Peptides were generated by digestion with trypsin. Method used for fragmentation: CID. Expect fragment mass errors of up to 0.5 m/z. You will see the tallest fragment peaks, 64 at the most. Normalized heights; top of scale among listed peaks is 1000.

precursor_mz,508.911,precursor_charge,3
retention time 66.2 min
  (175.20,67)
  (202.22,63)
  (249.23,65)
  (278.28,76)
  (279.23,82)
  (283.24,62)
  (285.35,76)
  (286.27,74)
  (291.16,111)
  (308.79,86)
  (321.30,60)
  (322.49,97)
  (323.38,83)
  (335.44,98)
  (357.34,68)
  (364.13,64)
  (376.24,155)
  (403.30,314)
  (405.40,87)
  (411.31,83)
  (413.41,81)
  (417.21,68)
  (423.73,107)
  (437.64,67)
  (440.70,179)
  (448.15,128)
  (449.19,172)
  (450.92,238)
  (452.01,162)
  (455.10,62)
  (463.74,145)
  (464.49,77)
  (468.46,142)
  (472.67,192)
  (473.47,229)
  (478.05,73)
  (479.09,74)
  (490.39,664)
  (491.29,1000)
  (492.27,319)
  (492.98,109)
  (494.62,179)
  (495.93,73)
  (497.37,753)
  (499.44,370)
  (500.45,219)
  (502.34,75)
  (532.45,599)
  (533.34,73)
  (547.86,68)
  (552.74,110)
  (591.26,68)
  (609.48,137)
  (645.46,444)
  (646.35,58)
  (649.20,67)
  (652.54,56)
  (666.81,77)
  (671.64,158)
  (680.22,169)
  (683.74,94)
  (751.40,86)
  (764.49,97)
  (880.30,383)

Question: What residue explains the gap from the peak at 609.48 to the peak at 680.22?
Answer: Gap of 70.74 observed, consistent with residue mass 71.04 for alanine (A).

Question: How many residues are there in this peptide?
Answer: Peptide length = 14 residues.

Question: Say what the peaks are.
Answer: 175.20 is y1 +R; 403.30 is y3 +DL; 202.22 is y3²⁺; 532.45 is y4 +E; 645.46 is y5 +L; 494.62 is y9²⁺; 609.48 is b6; 680.22 is b7 +A; 751.40 is b8 +A; 376.24 is b8²⁺; 880.30 is b9 +E; 440.70 is b9²⁺; 497.37 is b10²⁺ +L; 591.26 is b6-H2O; 533.34 is y4 isotope; 646.35 is y5 isotope

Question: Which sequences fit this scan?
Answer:
  SAYDTAAAELEDLR (prob. 99%)

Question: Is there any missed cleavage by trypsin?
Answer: The peptide contains none.

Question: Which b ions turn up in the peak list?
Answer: b6, b7, b8, b9 and b10.

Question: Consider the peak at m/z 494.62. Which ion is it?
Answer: The ion at m/z 494.62 is y9²⁺, corresponding to the last 9 residues (AAAELEDLR), charge 2+.